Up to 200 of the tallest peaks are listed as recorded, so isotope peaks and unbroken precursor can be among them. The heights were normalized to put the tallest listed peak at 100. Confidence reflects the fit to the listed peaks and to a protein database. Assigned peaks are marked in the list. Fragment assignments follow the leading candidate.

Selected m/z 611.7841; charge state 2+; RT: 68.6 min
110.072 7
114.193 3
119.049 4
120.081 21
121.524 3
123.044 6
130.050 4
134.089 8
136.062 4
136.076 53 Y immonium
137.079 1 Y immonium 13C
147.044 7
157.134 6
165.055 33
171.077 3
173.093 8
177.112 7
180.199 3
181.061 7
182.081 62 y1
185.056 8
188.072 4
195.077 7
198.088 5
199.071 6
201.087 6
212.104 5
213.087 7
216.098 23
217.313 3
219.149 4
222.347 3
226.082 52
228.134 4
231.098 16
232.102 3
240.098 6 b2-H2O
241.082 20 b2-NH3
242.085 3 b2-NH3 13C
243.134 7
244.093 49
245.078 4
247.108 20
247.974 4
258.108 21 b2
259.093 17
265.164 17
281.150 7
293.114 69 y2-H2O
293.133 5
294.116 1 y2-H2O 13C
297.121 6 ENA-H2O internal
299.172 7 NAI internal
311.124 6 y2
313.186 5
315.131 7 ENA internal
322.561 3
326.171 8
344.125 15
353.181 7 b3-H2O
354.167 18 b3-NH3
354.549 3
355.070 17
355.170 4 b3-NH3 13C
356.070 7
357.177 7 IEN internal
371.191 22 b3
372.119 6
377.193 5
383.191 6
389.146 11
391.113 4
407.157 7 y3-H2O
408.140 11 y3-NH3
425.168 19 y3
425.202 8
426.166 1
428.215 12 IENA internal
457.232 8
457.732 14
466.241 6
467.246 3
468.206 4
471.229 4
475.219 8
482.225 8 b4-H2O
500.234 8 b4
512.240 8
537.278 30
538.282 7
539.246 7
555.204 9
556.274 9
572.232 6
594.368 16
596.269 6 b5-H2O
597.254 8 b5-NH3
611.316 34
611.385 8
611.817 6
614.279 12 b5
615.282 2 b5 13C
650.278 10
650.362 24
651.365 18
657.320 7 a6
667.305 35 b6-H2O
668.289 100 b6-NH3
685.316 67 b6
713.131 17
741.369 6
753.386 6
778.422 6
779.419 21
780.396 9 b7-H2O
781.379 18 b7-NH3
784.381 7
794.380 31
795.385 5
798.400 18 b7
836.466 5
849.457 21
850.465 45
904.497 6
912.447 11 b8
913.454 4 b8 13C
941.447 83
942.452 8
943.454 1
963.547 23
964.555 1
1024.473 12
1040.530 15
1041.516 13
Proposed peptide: QEIENAINEY
Assignment confidence: 99%
Next best: nothing close
Intensity explained: 38%
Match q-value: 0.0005
Protein: FERM domain-containing protein 4B (FRMD4B, Q9Y2L6)
Location: 546-555
Observed mass: 1221.554 Da
Apparently also in the isolation window: EEIAQLARQY, 2+, precursor 610.82. Ions: b2 259.093, y3 466.241, y4 537.278, y5 650.362, y6 778.422, y7 849.457

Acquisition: organism=Homo sapiens. Sample conditions: material: primary tumor tissue (colon); clinical group: colorectal signet ring cell carcinoma; extract: HLA class I peptides (W6/32 immunoprecipitation). Which protease was used? None; the peptides were measured undigested. Instrument of acquisition: Orbitrap Ascend.